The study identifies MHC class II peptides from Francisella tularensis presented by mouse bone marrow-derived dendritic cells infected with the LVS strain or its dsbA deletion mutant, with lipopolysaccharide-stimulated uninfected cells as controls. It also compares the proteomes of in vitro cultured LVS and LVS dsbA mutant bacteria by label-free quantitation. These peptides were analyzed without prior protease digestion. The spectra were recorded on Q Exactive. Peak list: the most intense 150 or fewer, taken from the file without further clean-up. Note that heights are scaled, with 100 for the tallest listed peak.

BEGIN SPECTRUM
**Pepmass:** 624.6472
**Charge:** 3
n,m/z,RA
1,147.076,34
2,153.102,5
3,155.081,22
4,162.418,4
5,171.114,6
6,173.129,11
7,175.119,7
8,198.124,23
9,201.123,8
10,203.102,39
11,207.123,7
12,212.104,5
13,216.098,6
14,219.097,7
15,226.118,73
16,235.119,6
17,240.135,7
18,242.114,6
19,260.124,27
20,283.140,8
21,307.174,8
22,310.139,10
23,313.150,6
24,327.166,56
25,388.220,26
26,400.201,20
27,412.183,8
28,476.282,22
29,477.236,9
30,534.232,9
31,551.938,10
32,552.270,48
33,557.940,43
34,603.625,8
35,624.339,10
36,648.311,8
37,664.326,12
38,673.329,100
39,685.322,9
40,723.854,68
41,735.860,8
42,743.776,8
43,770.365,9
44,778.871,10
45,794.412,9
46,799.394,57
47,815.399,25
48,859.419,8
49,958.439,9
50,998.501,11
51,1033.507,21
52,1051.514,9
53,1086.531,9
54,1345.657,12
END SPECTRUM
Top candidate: LSPQTPQSPHPNAEKGPS
Certainty: 0.90
Monoisotopic mass: 1870.9173 Da
Precursor error: +1.3 ppm
Matched intensity: 68%
Bonds covered: 8 of 17
From protein: Protein transport protein Sec16A (Sec16a, E9QAT4)
Location: 953-970
Measured neutral mass: 1870.920 Da
Order not shown by the fragments: L1-S2, P3-Q4, P6-S8, P9-H10, P11-E14, P17-S18
Labelled peaks: internal GP = 155.081, a2 = 173.129, internal PQ-CO = 198.124, b2 = 201.123, y2 = 203.102, internal PH-CO = 207.123, internal PN = 212.104, internal QS = 216.098, internal PQ = 226.118, internal PH = 235.119, y3-H2O = 242.114, y3 = 260.124, internal PNA = 283.140, internal SPQ = 313.150, internal PQT = 327.166, y4 = 388.220, y8++ = 400.201, internal PNAE = 412.183, y16+++ = 557.940, y13-H2O++ = 664.326, y13++ = 673.329, y7-NH3 = 685.322, y14++ = 723.854, y15-H2O++ = 778.871, y8 = 799.394, y10 = 1033.507, y13 = 1345.657